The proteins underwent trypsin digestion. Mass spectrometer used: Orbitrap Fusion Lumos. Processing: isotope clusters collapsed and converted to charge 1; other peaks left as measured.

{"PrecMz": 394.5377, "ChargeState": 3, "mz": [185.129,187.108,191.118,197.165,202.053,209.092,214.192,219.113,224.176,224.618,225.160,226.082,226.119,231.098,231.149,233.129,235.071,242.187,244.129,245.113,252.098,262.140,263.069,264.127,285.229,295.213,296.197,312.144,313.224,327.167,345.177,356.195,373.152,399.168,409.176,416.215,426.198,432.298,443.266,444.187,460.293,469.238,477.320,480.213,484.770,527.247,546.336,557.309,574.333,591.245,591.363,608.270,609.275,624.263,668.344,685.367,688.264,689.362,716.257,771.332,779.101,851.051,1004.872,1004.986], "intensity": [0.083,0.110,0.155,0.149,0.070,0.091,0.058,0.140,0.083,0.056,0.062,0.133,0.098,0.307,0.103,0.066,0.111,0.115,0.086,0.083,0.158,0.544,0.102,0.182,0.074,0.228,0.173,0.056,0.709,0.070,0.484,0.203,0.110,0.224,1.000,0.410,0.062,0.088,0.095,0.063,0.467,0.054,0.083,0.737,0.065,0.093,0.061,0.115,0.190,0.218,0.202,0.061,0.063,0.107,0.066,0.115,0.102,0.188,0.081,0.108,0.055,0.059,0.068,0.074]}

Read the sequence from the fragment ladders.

The precursor at m/z 394.5377 with charge 3+ has a neutral mass of 1180.591 Da.

y series | from C-terminus | start H2O + H+ (19.018):
y2 262.140: +243.122 = a gap that fits D + K, or R + S (order open)
y3 409.176: +147.036 = M(+15.99)
y4 480.213: +71.037 = A
y5 608.270: +128.057 = Q
Remaining mass between the last y ion and MH+: 573.33 = a gap that this step does not resolve

For the b series, read from the N-terminus and start from a proton (1.007):
b2 242.187: +241.180 = a gap that fits K + L/I (order open)
b3 313.224: +71.037 = A
b4 460.293: +147.069 = F
b5 574.333: +114.040 = N

From these steps alone: [241.180 Da]AFNQAM(+15.99)[243.122 Da].

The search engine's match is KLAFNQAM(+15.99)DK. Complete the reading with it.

The gap of 241.180 is KL, calculated 241.179.
The gap of 243.122 is DK, calculated 243.122.
Whole peptide: calculated 1180.591 Da, measured 1180.591.

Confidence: secure
Peak annotations:
* 262.140 = y2
* 409.176 = y3
* 480.213 = y4
* 608.270 = y5
* 242.187 = b2
* 313.224 = b3
* 460.293 = b4
* 574.333 = b5
* 244.129 = y2-H2O
* 245.113 = y2-NH3
* 345.177 = y3-CH4SO
* 416.215 = y4-CH4SO
* 591.245 = y5-NH3
* 224.176 = b2-H2O
* 225.160 = b2-NH3
* 295.213 = b3-H2O
* 296.197 = b3-NH3
* 443.266 = b4-NH3
* 557.309 = b5-NH3
* 685.367 = b6-NH3
* 214.192 = a2
* 285.229 = a3
* 432.298 = a4
* 546.336 = a5
* 185.129 = internal LA
* 191.118 = internal AF-CO
* 219.113 = internal AF
* 263.069 = internal M(+15.99)D